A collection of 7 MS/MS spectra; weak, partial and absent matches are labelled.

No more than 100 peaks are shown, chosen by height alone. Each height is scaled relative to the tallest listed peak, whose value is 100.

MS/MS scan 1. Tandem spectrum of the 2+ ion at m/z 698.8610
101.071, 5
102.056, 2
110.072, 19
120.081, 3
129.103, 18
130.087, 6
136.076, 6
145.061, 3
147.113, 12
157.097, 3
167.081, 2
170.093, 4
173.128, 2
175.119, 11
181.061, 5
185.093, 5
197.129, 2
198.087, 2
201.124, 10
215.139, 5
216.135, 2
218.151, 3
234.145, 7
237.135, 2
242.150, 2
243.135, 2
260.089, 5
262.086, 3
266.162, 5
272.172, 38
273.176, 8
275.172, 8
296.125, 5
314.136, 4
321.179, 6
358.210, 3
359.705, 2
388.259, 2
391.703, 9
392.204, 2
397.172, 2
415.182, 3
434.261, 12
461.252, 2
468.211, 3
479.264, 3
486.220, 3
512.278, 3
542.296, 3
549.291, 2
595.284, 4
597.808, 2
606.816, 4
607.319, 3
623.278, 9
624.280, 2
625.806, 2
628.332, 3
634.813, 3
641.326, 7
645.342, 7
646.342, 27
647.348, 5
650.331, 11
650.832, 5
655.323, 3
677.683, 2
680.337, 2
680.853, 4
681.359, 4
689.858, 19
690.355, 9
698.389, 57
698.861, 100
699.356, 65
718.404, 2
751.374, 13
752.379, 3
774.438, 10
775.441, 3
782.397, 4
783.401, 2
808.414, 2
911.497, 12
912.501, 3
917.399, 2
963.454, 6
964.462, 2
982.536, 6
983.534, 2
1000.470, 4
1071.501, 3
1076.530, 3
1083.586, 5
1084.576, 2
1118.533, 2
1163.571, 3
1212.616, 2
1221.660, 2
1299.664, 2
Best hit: PSETAHKPDLSSK
Certainty: 0.99
Molecular formula: C59H97N17O22 | Backbone bonds with an ion: 12 of 12 | Specificity: one end was not made by the enzyme | Order taken from the database: none
Annotated peaks:
mz,ion
147.11,y1
234.15,y2
321.18,y3
434.26,y4
549.29,y5
646.34,y6
774.44,y7
911.50,y8
982.54,y9
1083.59,y10
542.30,y10 2+
1212.62,y11
606.82,y11 2+
1299.66,y12
650.33,y12 2+
185.09,b2
314.14,b3
415.18,b4
486.22,b5
623.28,b6
751.37,b7
963.45,b9
1076.53,b10
1163.57,b11
625.81,b12 2+
129.10,y1-H2O
130.09,y1-NH3
216.14,y2-H2O
628.33,y6-H2O
597.81,y11-H2O 2+
641.33,y12-H2O 2+
167.08,b2-H2O
296.13,b3-H2O
397.17,b4-H2O
468.21,b5-H2O
157.10,a2
595.28,a6
689.86,prec-H2O 2+
698.86,prec 2+
173.13,int LS-CO
201.12,int LS
266.16,int HK
102.06,imm(E)
110.07,imm(H)
607.32,y11 2+ isotope
624.28,b6 isotope
647.35,y6 isotope
650.83,y12 2+ isotope
690.36,prec-H2O 2+ isotope
699.36,prec 2+ isotope
752.38,b7 isotope
775.44,y7 isotope
912.50,y8 isotope
964.46,b9 isotope
983.53,y9 isotope

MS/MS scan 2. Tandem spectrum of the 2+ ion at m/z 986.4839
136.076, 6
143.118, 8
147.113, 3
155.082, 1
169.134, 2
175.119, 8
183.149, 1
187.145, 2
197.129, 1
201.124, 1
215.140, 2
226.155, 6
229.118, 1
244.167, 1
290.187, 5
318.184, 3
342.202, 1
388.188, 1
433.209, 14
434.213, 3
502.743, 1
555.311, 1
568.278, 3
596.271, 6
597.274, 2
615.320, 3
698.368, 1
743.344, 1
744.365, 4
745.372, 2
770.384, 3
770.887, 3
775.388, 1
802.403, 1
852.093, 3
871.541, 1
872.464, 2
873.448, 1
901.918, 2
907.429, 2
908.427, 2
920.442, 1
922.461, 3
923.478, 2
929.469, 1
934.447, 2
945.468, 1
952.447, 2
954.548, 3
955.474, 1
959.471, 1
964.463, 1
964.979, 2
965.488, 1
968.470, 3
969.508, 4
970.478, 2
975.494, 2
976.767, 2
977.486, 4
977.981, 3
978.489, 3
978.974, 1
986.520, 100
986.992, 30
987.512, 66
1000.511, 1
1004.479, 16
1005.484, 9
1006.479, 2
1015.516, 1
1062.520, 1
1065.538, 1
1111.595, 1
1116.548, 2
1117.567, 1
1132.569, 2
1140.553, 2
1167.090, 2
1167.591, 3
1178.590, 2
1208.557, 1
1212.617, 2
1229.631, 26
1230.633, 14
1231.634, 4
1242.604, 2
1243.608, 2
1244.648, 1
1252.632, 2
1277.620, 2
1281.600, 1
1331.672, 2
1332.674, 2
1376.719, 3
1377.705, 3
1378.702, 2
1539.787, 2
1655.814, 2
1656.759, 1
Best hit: [Carbamidomethyl]-LFDYFPKPYPNSEAAR
Certainty: 0.70
Other contenders: anything else (confidence 0.30)
Annotated peaks:
mz,ion
175.12,y1
744.37,y7
907.43,y8
1004.48,y9
502.74,y9 2+
1132.57,y10
1229.63,y11
615.32,y11 2+
1376.72,y12
1539.79,y13
770.38,y13 2+
318.18,b2
433.21,b3
596.27,b4
743.34,b5
1065.54,b8
1212.62,y11-NH3
143.12,a1
290.19,a2
568.28,a4
977.49,prec-H2O 2+
226.16,int PK
136.08,imm(Y)
434.21,b3 isotope
597.27,b4 isotope
745.37,y7 isotope
770.89,y13 2+ isotope
908.43,y8 isotope
977.98,prec-H2O 2+ isotope
978.49,prec-H2O 2+ 2nd isotope
1005.48,y9 isotope
1006.48,y9 2nd isotope
1230.63,y11 isotope
1231.63,y11 2nd isotope

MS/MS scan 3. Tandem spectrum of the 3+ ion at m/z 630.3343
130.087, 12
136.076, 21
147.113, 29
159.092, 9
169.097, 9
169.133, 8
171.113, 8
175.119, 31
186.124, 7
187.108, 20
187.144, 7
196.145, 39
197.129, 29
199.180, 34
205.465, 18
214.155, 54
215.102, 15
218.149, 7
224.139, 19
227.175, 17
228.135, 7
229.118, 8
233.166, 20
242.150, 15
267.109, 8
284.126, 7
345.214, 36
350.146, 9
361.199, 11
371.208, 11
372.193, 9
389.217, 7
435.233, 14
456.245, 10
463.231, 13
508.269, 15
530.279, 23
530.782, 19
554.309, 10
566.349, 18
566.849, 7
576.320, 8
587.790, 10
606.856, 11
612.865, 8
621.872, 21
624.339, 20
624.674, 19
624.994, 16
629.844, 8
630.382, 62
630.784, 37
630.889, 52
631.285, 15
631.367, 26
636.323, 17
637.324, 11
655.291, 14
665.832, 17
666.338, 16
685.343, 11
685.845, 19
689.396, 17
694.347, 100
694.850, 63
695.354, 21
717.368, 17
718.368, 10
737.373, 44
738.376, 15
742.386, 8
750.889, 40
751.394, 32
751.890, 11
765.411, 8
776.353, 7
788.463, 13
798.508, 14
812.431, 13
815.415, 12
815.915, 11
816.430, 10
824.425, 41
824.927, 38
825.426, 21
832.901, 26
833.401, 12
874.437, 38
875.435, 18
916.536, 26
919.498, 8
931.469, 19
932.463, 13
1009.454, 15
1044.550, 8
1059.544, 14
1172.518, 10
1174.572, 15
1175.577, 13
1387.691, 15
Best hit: QIFLGGVDK[Carbamidomethyl]HTQFWR
Certainty: 0.45
Other contenders: QIFLGGVDKH[Carbamidomethyl]TQFWR (confidence 0.30); anything else (confidence 0.25)
Annotated peaks for the first candidate:
mz,ion
175.12,y1
361.20,y2
508.27,y3
636.32,y4
737.37,y5
874.44,y6
1059.54,y7
530.28,y7 2+
1174.57,y8
587.79,y8 2+
665.83,y10 2+
1387.69,y11
694.35,y11 2+
750.89,y12 2+
824.43,y13 2+
242.15,b2
389.22,b3
685.34,y11-H2O 2+
685.85,y11-NH3 2+
742.39,y12-NH3 2+
815.42,y13-H2O 2+
224.14,b2-H2O
371.21,b3-H2O
372.19,b3-NH3
812.43,b8-H2O
214.16,a2
171.11,int LG
187.11,int VD-CO
215.10,int VD
228.14,int LGG
159.09,imm(W)
530.78,y7 2+ isotope
637.32,y4 isotope
666.34,y10 2+ isotope
694.85,y11 2+ isotope
695.35,y11 2+ 2nd isotope
738.38,y5 isotope
751.39,y12 2+ isotope
751.89,y12 2+ 2nd isotope
815.92,y13-H2O 2+ isotope
824.93,y13 2+ isotope
825.43,y13 2+ 2nd isotope
875.44,y6 isotope
1175.58,y8 isotope

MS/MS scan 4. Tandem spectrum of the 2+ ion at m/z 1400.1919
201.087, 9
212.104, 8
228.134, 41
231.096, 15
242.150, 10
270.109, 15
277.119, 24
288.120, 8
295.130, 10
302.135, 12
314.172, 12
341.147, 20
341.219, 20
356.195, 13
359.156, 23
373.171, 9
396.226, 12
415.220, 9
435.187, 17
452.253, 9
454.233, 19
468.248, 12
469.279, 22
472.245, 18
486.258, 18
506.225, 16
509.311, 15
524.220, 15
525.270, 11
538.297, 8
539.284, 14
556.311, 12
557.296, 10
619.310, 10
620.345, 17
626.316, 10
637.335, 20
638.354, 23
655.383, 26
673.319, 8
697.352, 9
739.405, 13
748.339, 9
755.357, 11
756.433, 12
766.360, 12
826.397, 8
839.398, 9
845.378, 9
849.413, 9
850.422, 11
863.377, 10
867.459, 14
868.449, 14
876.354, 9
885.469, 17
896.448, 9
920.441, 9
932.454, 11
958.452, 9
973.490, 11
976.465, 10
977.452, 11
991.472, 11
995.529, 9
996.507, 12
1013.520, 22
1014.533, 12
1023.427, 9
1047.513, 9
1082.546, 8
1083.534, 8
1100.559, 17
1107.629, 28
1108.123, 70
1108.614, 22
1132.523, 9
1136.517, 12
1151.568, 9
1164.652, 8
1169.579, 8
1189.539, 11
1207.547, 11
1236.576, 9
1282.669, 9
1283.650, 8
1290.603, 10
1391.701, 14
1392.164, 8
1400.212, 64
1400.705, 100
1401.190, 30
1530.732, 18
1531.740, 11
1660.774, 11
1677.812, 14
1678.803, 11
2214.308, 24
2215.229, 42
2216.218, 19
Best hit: LNLQSVTEQSSLDDFLATAELAGTEF
Certainty: 0.90
Other contenders: NLLQSVTEQSSLDDFLATAELAGTEF (confidence 0.10)
Molecular formula: C122H191N29O46 | Backbone bonds with an ion: 13 of 25 | Specificity: one end was not made by the enzyme | Order taken from the database: L1-N2, S11-D14, L16-A19, E20-T24, E25-F26
Annotated peaks for the first candidate:
mz,ion
295.13,y2
766.36,y7
228.13,b2
341.22,b3
469.28,b4
556.31,b5
655.38,b6
756.43,b7
885.47,b8
1013.52,b9
1100.56,b10
1530.73,b14
1677.81,b15
277.12,y2-H2O
435.19,y4-H2O
506.23,y5-H2O
619.31,y6-H2O
920.44,y9-H2O
991.47,y10-H2O
452.25,b4-NH3
538.30,b5-H2O
539.28,b5-NH3
638.35,b6-NH3
739.41,b7-NH3
867.46,b8-H2O
868.45,b8-NH3
995.53,b9-H2O
996.51,b9-NH3
1082.55,b10-H2O
1083.53,b10-NH3
1169.58,b11-H2O
1282.67,b12-H2O
1283.65,b12-NH3
1660.77,b15-NH3
242.15,int LAG
270.11,int GTE-H2O
288.12,int GTE
302.14,int TAE
314.17,int AEL
341.15,int TEQ-H2O
356.20,int NLQ
359.16,int TEQ
373.17,int ATAE
415.22,int TAEL
1531.74,b14 isotope
1678.80,b15 isotope

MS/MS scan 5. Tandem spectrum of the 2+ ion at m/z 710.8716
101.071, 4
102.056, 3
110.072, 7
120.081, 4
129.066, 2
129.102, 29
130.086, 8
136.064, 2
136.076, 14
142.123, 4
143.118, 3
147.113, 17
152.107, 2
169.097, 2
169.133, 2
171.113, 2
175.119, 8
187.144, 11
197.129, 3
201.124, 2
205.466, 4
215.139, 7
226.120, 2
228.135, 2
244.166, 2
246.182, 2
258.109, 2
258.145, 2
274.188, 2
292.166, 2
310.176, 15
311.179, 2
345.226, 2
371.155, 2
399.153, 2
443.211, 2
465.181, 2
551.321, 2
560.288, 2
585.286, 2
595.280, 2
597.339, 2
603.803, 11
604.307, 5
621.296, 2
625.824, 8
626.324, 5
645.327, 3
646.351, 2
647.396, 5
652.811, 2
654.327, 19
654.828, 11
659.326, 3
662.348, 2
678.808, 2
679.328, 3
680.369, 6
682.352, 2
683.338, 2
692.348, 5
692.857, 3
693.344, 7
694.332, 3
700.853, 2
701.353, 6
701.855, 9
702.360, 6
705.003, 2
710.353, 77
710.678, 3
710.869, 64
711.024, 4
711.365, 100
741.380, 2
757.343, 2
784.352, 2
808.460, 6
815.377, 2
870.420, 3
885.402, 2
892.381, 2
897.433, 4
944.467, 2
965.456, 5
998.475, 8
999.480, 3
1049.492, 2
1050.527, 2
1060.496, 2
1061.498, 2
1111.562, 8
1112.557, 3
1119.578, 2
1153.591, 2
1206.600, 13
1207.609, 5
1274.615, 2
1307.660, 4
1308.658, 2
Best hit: LTSD[Dehydrated]DVKEQIYK
Certainty: 0.45
Other contenders: LTSDD[Dehydrated]VKEQIYK (confidence 0.45)
Annotated peaks for the first candidate:
mz,ion
147.11,y1
310.18,y2
551.32,y4
680.37,y5
808.46,y6
1119.58,y9
560.29,y9 2+
1206.60,y10
603.80,y10 2+
1307.66,y11
654.33,y11 2+
215.14,b2
741.38,b7
870.42,b8
998.48,b9
1111.56,b10
1274.62,b11
129.10,y1-H2O
130.09,y1-NH3
292.17,y2-H2O
662.35,y5-H2O
645.33,y11-H2O 2+
197.13,b2-H2O
187.14,a2
710.87,prec 2+
258.11,int EQ
258.15,int KE
399.15,int SD[Dehydrated]DV
101.07,imm(Q)
102.06,imm(E)
136.08,imm(Y)
311.18,y2 isotope
604.31,y10 2+ isotope
654.83,y11 2+ isotope
711.37,prec 2+ isotope
999.48,b9 isotope
1112.56,b10 isotope
1207.61,y10 isotope
1308.66,y11 isotope

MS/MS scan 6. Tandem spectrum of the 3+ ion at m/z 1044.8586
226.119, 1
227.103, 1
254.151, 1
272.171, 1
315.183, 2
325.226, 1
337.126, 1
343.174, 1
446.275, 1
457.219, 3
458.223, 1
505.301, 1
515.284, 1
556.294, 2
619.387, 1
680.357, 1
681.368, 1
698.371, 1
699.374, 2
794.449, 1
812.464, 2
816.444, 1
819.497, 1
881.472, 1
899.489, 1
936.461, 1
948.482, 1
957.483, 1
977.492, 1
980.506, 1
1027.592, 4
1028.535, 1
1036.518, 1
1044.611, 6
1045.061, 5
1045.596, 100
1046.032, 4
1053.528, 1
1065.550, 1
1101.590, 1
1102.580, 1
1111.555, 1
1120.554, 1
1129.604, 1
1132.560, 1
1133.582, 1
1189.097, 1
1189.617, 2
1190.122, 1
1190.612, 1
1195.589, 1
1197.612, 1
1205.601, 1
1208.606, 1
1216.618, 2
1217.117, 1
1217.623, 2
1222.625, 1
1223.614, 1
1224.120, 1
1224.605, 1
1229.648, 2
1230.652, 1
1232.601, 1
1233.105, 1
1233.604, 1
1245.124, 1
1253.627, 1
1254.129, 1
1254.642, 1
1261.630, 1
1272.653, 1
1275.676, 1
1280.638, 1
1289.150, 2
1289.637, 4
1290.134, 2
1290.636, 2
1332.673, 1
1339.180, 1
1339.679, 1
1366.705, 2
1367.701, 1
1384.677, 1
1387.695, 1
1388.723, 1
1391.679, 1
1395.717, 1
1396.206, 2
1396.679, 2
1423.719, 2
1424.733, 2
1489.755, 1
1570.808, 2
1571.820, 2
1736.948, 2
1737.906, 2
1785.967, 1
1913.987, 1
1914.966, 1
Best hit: [Carbamidomethyl]-VWNVAENSYVETLFGHQDAVAALDALSR
Certainty: 0.75
Other contenders: anything else (confidence 0.25)
Annotated peaks:
mz,ion
446.28,y4
816.44,y8
1101.59,y11
1229.65,y12
1366.71,y13
1423.72,y14
1570.81,y15
1913.99,y18
957.48,y18 2+
1253.63,y23 2+
1289.15,y24 2+
343.17,b2
457.22,b3
556.29,b4
948.48,y18-H2O 2+
1245.12,y23-NH3 2+
1280.64,y24-NH3 2+
315.18,a2
458.22,b3 isotope
1230.65,y12 isotope
1254.13,y23 2+ isotope
1254.64,y23 2+ 2nd isotope
1367.70,y13 isotope
1424.73,y14 isotope
1571.82,y15 isotope

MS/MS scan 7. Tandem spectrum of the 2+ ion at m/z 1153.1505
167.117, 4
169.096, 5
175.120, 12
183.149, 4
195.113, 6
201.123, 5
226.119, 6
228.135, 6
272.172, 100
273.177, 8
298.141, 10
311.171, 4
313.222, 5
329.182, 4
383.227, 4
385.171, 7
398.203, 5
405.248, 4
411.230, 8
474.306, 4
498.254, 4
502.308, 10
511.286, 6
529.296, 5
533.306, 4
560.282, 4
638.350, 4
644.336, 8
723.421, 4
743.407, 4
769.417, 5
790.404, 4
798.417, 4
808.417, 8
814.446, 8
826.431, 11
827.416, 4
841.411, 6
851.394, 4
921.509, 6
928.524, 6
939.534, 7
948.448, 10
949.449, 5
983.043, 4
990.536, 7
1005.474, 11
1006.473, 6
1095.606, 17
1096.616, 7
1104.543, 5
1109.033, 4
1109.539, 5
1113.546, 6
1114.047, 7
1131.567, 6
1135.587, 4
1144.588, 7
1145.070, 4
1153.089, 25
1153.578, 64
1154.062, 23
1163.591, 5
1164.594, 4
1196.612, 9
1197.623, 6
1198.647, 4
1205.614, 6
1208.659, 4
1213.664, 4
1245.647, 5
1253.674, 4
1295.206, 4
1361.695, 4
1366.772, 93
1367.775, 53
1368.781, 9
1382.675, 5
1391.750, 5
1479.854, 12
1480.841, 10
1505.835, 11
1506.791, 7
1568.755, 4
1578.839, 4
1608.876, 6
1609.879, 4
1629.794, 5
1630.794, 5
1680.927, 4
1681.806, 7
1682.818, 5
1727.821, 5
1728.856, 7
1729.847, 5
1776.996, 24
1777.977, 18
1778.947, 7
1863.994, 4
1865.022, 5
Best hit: LGGITSPAEIPAGTILGLTVGDPR
Certainty: 0.99
Molecular formula: C102H173N27O33 | Backbone bonds with an ion: 11 of 23 | Specificity: one end was not made by the enzyme | Order taken from the database: L1-G3, P7-A8, P11-L16, G17-L18, T19-D22
Annotated peaks:
mz,ion
175.12,y1
272.17,y2
644.34,y6
814.45,y8
1366.77,y14
1479.85,y15
1608.88,y16
1777.00,y18
1863.99,y19
983.04,y20 2+
228.14,b3
529.30,b6
826.43,b9
939.53,b10
511.29,b6-H2O
808.42,b9-H2O
921.51,b10-H2O
169.10,int PA
201.12,int TV
226.12,int PAG
298.14,int PAE
329.18,int GGIT
385.17,int SPAE
273.18,y2 isotope
1367.78,y14 isotope
1368.78,y14 2nd isotope
1609.88,y16 isotope

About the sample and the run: The origin of the sample is Homo sapiens. Digest: trypsin. How were the spectra acquired? On Q Exactive HF, using HCD.